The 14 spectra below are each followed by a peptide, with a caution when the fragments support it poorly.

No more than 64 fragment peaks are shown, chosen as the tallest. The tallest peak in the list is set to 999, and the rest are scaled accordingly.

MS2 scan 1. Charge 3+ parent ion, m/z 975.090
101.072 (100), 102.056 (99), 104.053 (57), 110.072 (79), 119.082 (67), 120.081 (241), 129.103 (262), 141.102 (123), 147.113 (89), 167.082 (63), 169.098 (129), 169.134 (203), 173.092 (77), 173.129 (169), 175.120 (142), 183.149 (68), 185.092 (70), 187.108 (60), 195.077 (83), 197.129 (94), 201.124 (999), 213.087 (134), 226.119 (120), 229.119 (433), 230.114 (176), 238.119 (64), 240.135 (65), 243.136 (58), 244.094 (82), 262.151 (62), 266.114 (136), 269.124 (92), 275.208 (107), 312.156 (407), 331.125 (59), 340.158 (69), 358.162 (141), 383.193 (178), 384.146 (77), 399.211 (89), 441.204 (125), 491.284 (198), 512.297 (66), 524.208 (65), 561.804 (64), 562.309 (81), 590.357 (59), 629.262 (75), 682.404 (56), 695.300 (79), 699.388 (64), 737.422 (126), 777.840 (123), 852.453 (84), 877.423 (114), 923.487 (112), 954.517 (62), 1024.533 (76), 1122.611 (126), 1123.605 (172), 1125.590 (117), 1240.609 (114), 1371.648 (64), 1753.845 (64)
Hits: not identified

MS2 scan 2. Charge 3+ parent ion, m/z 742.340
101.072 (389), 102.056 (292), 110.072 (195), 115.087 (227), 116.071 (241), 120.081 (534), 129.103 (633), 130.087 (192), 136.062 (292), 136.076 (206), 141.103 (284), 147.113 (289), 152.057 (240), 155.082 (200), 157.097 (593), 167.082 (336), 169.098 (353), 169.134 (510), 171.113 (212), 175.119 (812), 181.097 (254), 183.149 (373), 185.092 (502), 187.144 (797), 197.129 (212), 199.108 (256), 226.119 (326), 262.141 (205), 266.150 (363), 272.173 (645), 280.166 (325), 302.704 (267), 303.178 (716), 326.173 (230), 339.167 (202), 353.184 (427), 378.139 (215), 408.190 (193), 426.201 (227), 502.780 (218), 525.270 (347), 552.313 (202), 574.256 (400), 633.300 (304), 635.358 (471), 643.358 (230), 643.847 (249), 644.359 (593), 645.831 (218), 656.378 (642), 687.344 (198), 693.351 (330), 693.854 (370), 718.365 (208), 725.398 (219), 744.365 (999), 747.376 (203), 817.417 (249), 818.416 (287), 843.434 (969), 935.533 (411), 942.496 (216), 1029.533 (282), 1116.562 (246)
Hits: unknown

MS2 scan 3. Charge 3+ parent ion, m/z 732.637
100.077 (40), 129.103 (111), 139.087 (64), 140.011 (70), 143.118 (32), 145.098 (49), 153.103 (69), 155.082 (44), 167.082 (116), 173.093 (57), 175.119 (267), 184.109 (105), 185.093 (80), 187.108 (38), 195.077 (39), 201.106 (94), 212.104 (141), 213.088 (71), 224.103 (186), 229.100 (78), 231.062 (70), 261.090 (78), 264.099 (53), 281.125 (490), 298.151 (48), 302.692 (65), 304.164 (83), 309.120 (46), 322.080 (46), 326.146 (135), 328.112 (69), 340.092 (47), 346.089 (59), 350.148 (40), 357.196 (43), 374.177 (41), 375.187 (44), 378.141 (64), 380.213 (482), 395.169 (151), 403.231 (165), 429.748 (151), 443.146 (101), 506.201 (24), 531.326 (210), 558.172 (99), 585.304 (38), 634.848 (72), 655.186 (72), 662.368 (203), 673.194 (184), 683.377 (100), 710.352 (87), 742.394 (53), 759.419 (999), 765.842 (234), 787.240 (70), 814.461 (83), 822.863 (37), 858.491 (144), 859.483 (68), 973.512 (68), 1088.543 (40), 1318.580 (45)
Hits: not identified

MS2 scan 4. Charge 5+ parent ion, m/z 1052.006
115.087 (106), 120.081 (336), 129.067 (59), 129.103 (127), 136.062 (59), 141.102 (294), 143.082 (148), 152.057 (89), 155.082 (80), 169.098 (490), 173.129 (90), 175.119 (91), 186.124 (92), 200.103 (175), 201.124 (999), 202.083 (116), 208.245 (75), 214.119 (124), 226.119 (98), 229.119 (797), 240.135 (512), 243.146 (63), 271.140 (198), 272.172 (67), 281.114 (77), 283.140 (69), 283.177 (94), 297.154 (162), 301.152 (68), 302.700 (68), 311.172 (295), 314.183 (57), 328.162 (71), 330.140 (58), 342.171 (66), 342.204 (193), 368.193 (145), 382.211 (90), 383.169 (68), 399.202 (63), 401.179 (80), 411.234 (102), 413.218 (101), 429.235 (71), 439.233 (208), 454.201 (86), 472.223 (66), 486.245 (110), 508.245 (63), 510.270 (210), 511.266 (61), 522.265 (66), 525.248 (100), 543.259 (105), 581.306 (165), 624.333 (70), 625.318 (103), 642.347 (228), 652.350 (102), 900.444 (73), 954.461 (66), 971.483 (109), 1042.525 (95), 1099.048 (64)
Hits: not identified

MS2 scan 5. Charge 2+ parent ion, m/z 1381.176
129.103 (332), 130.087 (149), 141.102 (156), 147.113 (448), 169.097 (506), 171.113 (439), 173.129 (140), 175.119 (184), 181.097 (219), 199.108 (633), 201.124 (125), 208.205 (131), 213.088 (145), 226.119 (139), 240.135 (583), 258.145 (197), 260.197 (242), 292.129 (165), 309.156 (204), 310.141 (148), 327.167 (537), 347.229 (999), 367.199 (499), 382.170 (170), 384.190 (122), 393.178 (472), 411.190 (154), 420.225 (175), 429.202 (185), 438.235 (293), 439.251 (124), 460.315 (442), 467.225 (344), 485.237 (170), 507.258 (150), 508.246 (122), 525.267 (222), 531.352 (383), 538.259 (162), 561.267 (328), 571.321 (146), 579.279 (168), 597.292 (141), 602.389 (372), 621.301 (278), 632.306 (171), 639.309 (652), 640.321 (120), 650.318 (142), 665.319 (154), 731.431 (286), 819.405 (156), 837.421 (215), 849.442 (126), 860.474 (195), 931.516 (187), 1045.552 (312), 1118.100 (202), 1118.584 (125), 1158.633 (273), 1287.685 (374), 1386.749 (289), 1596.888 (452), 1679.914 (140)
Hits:
1. (+42.01)-STPTPAASGTAT(+79.97)PIVELNAEEAALSLK (confidence 0.75)
2. (+42.01)-STPTPAAS(+79.97)GTATPIVELNAEEAALSLK (confidence 0.10)
3. (+42.01)-STPTPAASGT(+79.97)ATPIVELNAEEAALSLK (confidence 0.10)
Too few site-determining ions to place the modification firmly.
Peak assignments (top candidate): 147.113: y1, 260.197: y2, 347.229: y3, 460.315: y4, 531.352: y5, 602.389: y6, 731.431: y7, 860.474: y8, 931.516: y9, 1045.552: y10, 1158.633: y11, 1287.685: y12, 1386.749: y13, 1596.888: y15, 429.202: b4, 597.292: b6, 129.103: y1-H2O, 130.087: y1-NH3, 1679.914: y16-H3PO4, 1118.100: y23-H3PO4^2+, 213.088: b2-H2O, 310.141: b3-H2O, 411.190: b4-H2O, 508.246: b5-H2O, 579.279: b6-H2O, 650.318: b7-H2O, 141.102: int. PA-CO, 169.097: int. PA, 171.113: int. TP-CO, 173.129: int. LS-CO, 181.097: int. TP-H2O, 199.108: int. TP, 201.124: int. LS, 240.135: int. PAA, 327.167: int. PAAS, 367.199: int. PTPA, 384.190: int. PAASG, 438.235: int. PTPAA, 485.237: int. PAASGT, 525.267: int. PTPAAS

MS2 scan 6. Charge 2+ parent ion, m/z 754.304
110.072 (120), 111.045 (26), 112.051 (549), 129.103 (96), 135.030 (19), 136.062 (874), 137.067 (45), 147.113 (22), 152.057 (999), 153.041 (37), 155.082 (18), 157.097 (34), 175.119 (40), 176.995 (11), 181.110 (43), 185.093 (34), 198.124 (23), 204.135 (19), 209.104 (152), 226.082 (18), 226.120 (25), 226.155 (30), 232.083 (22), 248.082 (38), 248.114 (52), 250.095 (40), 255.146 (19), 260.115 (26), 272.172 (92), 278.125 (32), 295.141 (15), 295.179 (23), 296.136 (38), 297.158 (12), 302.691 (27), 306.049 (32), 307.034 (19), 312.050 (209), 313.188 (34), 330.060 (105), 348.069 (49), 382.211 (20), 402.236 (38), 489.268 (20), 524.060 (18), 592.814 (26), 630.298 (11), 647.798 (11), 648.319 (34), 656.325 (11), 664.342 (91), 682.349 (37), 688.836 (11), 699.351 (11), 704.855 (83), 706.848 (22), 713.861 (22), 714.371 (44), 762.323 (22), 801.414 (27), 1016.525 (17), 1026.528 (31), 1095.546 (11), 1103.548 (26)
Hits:
1. HASPTAT(+79.97)PPES(+79.97)PR (confidence 0.45)
2. HASPT(+79.97)ATPPES(+79.97)PR (confidence 0.20)
3. HAS(+79.97)PTATPPES(+79.97)PR (confidence 0.20)
4. another sequence or form (confidence 0.15)
Too few site-determining ions to place the modification firmly.
Peak assignments (top candidate): 175.119: y1, 272.172: y2, 762.323: y6, 209.104: b2, 296.136: b3, 255.146: y2-NH3, 664.342: y6-H3PO4, 278.125: b3-H2O, 181.110: a2, 110.072: imm. H

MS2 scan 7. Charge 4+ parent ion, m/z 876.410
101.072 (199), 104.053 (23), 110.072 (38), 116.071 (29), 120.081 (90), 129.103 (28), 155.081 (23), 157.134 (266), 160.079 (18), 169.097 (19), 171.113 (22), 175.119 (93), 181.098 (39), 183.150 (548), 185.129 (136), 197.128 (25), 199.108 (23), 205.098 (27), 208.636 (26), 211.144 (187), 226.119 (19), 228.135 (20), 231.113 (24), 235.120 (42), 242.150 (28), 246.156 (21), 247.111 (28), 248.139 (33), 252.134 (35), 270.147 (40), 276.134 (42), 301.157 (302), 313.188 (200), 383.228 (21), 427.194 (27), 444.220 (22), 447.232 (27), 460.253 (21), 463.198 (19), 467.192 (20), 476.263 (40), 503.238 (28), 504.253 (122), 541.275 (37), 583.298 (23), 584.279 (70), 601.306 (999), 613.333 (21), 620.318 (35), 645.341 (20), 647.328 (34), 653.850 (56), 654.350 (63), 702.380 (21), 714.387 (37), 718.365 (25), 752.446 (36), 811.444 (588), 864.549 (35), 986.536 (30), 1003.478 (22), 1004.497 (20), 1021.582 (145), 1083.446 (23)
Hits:
1. AIQFGFDES(+79.97)PAITHSTPHAAGS(+79.97)VPIPIPGSNAR (confidence 0.35)
2. AIQFGFDES(+79.97)PAITHST(+79.97)PHAAGSVPIPIPGSNAR (confidence 0.20)
3. AIQFGFDESPAITHST(+79.97)PHAAGS(+79.97)VPIPIPGSNAR (confidence 0.10)
4. AIQFGFDES(+79.97)PAITHS(+79.97)TPHAAGSVPIPIPGSNAR (confidence 0.05)
5. another sequence or form (confidence 0.30)
Too few site-determining ions to place the modification firmly.
Peak assignments (top candidate): 175.119: y1, 246.156: y2, 447.232: y4, 504.253: y5, 601.306: y6, 301.157: y6^2+, 714.387: y7, 811.444: y8, 1021.582: y10, 185.129: b2, 313.188: b3, 460.253: b4, 583.298: y6-H2O, 584.279: y6-NH3, 157.134: a2, 155.081: int. PG, 169.097: int. PA, 171.113: int. TP-CO, 181.098: int. TP-H2O, 183.150: int. PI-CO, 197.128: int. VP, 199.108: int. TP, 205.098: int. FG, 211.144: int. PI, 235.120: int. PH, 242.150: int. IQ, 248.139: int. QF-CO, 276.134: int. QF, 383.228: int. PAIT, 427.194: int. THST, 467.192: int. FGFD, 101.072: imm. Q, 110.072: imm. H, 120.081: imm. F

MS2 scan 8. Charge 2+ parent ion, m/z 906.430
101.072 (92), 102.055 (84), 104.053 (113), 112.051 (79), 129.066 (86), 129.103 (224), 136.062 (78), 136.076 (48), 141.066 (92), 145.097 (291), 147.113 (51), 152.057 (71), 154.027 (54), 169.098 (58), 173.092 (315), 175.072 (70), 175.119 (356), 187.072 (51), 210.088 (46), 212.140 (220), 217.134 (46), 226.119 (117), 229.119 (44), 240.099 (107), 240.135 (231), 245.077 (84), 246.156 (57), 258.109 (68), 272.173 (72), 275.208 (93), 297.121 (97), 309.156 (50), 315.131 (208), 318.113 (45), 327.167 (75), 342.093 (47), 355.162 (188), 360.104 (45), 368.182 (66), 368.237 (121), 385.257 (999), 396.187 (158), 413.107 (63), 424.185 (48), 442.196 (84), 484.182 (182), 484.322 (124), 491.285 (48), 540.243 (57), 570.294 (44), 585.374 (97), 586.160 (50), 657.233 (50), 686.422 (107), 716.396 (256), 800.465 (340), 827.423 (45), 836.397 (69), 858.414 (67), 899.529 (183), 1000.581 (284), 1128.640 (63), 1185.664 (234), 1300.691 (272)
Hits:
1. SST(+79.97)GVDGQTVNTTVPIR (confidence 0.75)
2. SS(+79.97)TGVDGQTVNTTVPIR (confidence 0.15)
3. S(+79.97)STGVDGQTVNTTVPIR (confidence 0.10)
Too few site-determining ions to place the modification firmly.
Peak assignments (top candidate): 175.119: y1, 385.257: y3, 484.322: y4, 585.374: y5, 686.422: y6, 800.465: y7, 899.529: y8, 1000.581: y9, 1128.640: y10, 1185.664: y11, 1300.691: y12, 175.072: b2, 413.107: b4, 258.109: b3-H3PO4, 315.131: b4-H3PO4, 101.072: imm. Q

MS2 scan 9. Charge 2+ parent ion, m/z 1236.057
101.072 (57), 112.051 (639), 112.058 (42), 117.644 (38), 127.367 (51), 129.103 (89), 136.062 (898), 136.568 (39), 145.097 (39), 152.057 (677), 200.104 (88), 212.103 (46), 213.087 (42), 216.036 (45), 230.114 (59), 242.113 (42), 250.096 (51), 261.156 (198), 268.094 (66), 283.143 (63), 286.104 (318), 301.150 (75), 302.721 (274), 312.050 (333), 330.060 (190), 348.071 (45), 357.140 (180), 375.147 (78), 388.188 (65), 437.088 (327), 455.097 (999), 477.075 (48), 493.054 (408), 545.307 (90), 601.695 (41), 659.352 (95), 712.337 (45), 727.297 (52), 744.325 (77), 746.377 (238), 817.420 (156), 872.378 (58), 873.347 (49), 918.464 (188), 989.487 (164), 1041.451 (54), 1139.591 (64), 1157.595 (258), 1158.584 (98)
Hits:
1. DSTAQTSAQVASS(+79.97)PAATASNGNLNK (confidence 0.65)
2. DSTAQTSAQVAS(+79.97)SPAATASNGNLNK (confidence 0.20)
3. another sequence or form (confidence 0.15)
Too few site-determining ions to place the modification firmly.
Peak assignments (top candidate): 261.156: y2, 545.307: y5, 659.352: y6, 746.377: y7, 817.420: y8, 918.464: y9, 989.487: y10, 1157.595: y12, 375.147: b4, 129.103: y1-H2O, 1139.591: y12-H2O, 286.104: b3-H2O, 357.140: b4-H2O, 744.325: b8-H2O, 872.378: b9-H2O, 873.347: b9-NH3, 283.143: int. TAQ-H2O, 301.150: int. TAQ, 101.072: imm. Q

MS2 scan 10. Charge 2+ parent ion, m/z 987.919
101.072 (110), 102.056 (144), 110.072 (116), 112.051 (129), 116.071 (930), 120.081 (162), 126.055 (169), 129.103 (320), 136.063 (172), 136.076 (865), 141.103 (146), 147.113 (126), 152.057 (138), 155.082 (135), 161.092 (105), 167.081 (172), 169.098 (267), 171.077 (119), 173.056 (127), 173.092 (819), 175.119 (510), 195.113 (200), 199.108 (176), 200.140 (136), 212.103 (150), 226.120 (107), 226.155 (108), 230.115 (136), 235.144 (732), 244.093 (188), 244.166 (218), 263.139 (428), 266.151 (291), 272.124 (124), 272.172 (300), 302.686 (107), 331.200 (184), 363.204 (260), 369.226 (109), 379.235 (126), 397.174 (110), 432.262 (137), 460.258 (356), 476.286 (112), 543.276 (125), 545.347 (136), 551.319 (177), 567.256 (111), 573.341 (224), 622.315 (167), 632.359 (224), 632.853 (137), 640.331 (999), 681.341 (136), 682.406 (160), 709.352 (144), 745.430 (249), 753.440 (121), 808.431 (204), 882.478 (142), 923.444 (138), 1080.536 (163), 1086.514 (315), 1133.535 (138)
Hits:
1. YVGDENIYDVS(+79.97)PPDSPK (confidence 0.99)
Calculated mass: 1973.8296 Da
Matched intensity: 35%
Peak assignments: 147.113: y1, 244.166: y2, 331.200: y3, 543.276: y5, 640.331: y6, 263.139: b2, 129.103: y1-H2O, 226.155: y2-H2O, 622.315: y6-H2O, 709.352: y7-H3PO4, 923.444: y9-H3PO4, 1086.514: y10-H3PO4, 235.144: a2, 272.124: int. VGD, 397.174: int. PPDS, 102.056: imm. E, 136.076: imm. Y

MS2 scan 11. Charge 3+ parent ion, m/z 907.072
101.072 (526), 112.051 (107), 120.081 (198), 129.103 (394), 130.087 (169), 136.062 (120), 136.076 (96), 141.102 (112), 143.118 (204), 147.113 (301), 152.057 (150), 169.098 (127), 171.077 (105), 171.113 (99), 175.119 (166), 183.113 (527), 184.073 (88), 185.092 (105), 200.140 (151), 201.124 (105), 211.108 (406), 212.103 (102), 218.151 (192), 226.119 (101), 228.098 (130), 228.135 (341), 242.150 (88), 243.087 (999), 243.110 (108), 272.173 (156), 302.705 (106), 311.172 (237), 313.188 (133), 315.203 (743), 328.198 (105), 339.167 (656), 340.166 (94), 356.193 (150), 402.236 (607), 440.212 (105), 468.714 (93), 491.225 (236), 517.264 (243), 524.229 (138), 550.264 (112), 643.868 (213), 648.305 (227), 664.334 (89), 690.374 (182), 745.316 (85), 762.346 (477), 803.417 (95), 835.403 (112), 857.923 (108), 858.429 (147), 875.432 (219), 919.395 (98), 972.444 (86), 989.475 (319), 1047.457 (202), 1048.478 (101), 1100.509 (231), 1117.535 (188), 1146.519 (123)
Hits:
1. (+42.01)-S(+79.97)VQTS(+79.97)PSKQVTSGIQNLNMDSPAK (confidence 0.75)
2. (+42.01)-S(+79.97)VQTSPS(+79.97)KQVTSGIQNLNMDSPAK (confidence 0.15)
Too few site-determining ions to place the modification firmly.
Peak assignments (top candidate): 147.113: y1, 218.151: y2, 315.203: y3, 402.236: y4, 517.264: y5, 648.305: y6, 762.346: y7, 875.432: y8, 989.475: y9, 1117.535: y10, 129.103: y1-H2O, 130.087: y1-NH3, 200.140: y2-H2O, 201.124: y2-NH3, 972.444: y9-NH3, 1100.509: y10-NH3, 550.264: y10-H2O^2+, 211.108: b2-H3PO4, 339.167: b3-H3PO4, 440.212: b4-H3PO4, 919.395: b8-H3PO4, 1047.457: b9-H3PO4, 524.229: b9-H3PO4^2+, 1146.519: b10-H3PO4, 141.102: int. PA-CO, 143.118: int. GI-CO, 169.098: int. PA, 171.113: int. GI, 185.092: int. PS, 228.135: int. VQ, 242.150: int. IQ, 243.110: int. QN, 313.188: int. PSK, 356.193: int. IQN, 101.072: imm. Q

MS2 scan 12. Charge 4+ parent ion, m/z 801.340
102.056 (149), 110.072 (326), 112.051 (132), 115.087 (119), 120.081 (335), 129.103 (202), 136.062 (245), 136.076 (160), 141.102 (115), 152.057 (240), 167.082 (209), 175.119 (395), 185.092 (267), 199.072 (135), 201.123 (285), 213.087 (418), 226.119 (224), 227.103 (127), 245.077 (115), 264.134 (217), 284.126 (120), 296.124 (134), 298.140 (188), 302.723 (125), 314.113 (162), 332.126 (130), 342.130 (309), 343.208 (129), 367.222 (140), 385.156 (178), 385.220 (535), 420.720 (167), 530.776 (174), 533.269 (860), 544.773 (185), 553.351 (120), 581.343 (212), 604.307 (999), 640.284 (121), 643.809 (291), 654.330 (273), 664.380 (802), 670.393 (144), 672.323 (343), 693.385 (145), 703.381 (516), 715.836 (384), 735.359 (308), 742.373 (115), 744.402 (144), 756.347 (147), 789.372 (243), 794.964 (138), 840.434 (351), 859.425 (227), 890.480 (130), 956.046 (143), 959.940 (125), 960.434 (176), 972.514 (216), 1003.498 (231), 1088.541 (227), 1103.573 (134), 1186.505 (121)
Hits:
1. VERPVT(+79.97)PES(+79.97)EPDEFSGPGEYHVAPSSSR (confidence 0.99)
Calculated mass: 3201.3329 Da
Matched intensity: 63%
Peak assignments: 175.119: y1, 533.269: y5, 604.307: y6, 703.381: y7, 840.434: y8, 420.720: y8^2+, 1003.498: y9, 643.809: y12^2+, 672.323: y13^2+, 715.836: y14^2+, 789.372: y15^2+, 959.940: y18^2+, 385.220: b3, 581.343: b5, 664.380: b6-H3PO4, 890.480: b8-H3PO4, 1186.505: b10-H3PO4, 201.123: a2, 553.351: a5, 167.082: int. PS-H2O, 185.092: int. PS, 213.087: int. PD, 227.103: int. PE, 245.077: int. DE, 284.126: int. PGE, 342.130: int. EPD, 102.056: imm. E, 110.072: imm. H, 120.081: imm. F, 136.076: imm. Y, 960.434: y18^2+ isotope

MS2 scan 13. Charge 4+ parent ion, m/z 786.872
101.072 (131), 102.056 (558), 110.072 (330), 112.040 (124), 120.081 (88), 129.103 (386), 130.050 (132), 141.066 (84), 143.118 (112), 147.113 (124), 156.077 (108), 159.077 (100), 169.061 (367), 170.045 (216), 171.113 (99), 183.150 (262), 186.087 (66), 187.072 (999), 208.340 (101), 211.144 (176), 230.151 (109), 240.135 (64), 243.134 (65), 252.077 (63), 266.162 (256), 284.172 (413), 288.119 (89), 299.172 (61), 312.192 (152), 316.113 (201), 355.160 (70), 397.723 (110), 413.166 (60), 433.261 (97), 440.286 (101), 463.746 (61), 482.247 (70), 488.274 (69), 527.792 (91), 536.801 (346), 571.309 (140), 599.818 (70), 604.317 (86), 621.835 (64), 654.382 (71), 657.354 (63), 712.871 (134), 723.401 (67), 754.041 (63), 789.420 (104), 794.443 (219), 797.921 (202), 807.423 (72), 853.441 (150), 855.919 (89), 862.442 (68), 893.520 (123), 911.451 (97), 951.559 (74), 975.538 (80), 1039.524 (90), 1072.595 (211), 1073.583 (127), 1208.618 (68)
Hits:
1. (+42.01)-SGEPLTKVDS(+79.97)AVQGLEATS(+79.97)PPKESHIHK (confidence 0.75)
2. (+42.01)-SGEPLT(+79.97)KVDSAVQGLEATS(+79.97)PPKESHIHK (confidence 0.20)
Too few site-determining ions to place the modification firmly.
Peak assignments (top candidate): 147.113: y1, 284.172: y2, 975.538: y8, 488.274: y8^2+, 1072.595: y9, 536.801: y9^2+, 855.919: y15^2+, 911.451: y24^3+, 130.050: b1, 187.072: b2, 316.113: b3, 413.166: b4, 129.103: y1-H2O, 266.162: y2-H2O, 604.317: y5-NH3, 527.792: y9-H2O^2+, 571.309: y10-H3PO4^2+, 621.835: y11-H3PO4^2+, 657.354: y12-H3PO4^2+, 169.061: b2-H2O, 1208.618: b12-H3PO4, 102.056: a1, 159.077: a2, 288.119: a3, 143.118: int. AV-CO, 171.113: int. AV, 183.150: int. PL-CO, 186.087: int. QG, 211.144: int. PL, 230.151: int. TK, 243.134: int. LE, 299.172: int. AVQ, 312.192: int. PLT, 440.286: int. PLTK, 654.382: int. PLTKVD, 101.072: imm. Q, 110.072: imm. H

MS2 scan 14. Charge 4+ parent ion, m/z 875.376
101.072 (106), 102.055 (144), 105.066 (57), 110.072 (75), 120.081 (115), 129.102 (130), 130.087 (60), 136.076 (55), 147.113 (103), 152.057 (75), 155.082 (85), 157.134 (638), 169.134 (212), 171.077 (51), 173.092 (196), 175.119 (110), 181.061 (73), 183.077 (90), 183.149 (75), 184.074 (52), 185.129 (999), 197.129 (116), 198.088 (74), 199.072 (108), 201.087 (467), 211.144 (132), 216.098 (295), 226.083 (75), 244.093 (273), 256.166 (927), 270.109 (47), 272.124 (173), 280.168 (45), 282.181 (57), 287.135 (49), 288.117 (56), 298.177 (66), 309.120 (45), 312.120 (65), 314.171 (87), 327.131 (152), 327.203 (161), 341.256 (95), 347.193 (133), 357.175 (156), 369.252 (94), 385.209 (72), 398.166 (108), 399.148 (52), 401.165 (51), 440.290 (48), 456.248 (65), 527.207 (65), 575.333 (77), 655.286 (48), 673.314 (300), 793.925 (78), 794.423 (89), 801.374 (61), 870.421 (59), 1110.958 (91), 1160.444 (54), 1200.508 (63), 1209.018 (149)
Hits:
1. ALALAEAESQPVTESEAAHDEHEDS(+79.97)GAPNDAEK (confidence 0.35)
2. ALALAEAESQPVTES(+79.97)EAAHDEHEDSGAPNDAEK (confidence 0.30)
3. ALALAEAESQPVT(+79.97)ESEAAHDEHEDSGAPNDAEK (confidence 0.20)
4. another sequence or form (confidence 0.15)
Too few site-determining ions to place the modification firmly.
Peak assignments (top candidate): 147.113: y1, 347.193: y3, 673.314: y6, 801.374: y8, 185.129: b2, 256.166: b3, 369.252: b4, 440.290: b5, 129.102: y1-H2O, 130.087: y1-NH3, 1110.958: y21-H3PO4^2+, 1209.018: y23-H3PO4^2+, 157.134: a2, 341.256: a4, 169.134: int. PV-CO, 173.092: int. AE-CO, 183.077: int. AE-H2O, 197.129: int. PV, 198.088: int. SQ-H2O, 201.087: int. AE, 216.098: int. SQ, 270.109: int. AES-H2O, 272.124: int. AEA, 280.168: int. PVT-H2O, 288.117: int. AES, 298.177: int. PVT, 314.171: int. LAE, 327.131: int. PND, 385.209: int. ALAE, 398.166: int. APND, 401.165: int. AEAE, 527.207: int. PNDAE, 101.072: imm. Q, 102.055: imm. E, 110.072: imm. H

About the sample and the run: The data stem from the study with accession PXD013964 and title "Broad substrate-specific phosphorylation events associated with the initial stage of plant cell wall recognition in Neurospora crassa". The biological source of the sample is Neurospora crassa. enzyme=trypsin. Source instrument: Q Exactive.